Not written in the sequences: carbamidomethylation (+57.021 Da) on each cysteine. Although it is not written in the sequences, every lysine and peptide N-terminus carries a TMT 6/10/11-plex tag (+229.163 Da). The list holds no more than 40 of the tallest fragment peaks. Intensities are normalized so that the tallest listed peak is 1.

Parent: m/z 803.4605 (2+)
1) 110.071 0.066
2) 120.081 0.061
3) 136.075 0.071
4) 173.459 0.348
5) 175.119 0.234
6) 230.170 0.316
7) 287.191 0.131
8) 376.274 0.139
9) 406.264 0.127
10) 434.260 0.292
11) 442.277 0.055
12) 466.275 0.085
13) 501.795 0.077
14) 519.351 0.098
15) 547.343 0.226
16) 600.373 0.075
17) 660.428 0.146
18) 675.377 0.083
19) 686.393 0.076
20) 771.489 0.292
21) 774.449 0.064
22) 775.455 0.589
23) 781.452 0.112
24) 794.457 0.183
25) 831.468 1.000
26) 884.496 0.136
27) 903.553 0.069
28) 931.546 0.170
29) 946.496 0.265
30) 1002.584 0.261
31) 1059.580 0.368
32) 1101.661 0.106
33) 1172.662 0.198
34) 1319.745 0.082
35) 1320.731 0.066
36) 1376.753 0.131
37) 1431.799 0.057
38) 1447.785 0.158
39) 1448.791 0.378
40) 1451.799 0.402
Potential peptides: {"GFILDGVAVSTAAR": "99%"}
Modifications: only the fixed ones
Monoisotopic mass: 1604.9089 Da
Cleavages seen: 9 of 13
From protein: Sperm microtubule associated protein 1 (SPMAP1, A8MV24)
Precursor neutral mass: 1604.906 Da
Matched peaks:
1) 110.071 0.066 "unknown"
2) 120.081 0.061 "immonium F"
3) 136.075 0.071 "unknown"
4) 173.459 0.348 "unknown"
5) 175.119 0.234 "y1"
6) 230.170 0.316 "intact tag"
7) 287.191 0.131 "b1"
8) 376.274 0.139 "unknown"
9) 406.264 0.127 "a2"
10) 434.260 0.292 "b2"
11) 442.277 0.055 "unknown"
12) 466.275 0.085 "unknown"
13) 501.795 0.077 "unknown"
14) 519.351 0.098 "a3"
15) 547.343 0.226 "b3"
16) 600.373 0.075 "unknown"
17) 660.428 0.146 "b4"
18) 675.377 0.083 "y7"
19) 686.393 0.076 "unknown"
20) 771.489 0.292 "unknown"
21) 774.449 0.064 "y8"
22) 775.455 0.589 "b5"
23) 781.452 0.112 "unknown"
24) 794.457 0.183 "precursor-H2O^2"
25) 831.468 1.000 "y9"
26) 884.496 0.136 "unknown"
27) 903.553 0.069 "a7"
28) 931.546 0.170 "b7"
29) 946.496 0.265 "y10"
30) 1002.584 0.261 "b8"
31) 1059.580 0.368 "y11"
32) 1101.661 0.106 "unknown"
33) 1172.662 0.198 "y12"
34) 1319.745 0.082 "unknown"
35) 1320.731 0.066 "unknown"
36) 1376.753 0.131 "unknown"
37) 1431.799 0.057 "b13"
38) 1447.785 0.158 "unknown"
39) 1448.791 0.378 "unknown"
40) 1451.799 0.402 "unknown"

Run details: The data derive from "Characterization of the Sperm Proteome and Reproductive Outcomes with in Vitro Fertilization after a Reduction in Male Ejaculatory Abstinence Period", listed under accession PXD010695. Taxonomy: Homo sapiens. Conditions of this sample: material: sperm from semen; clinical group: normal. Digestion enzyme: trypsin. Setup: Orbitrap Fusion, HCD.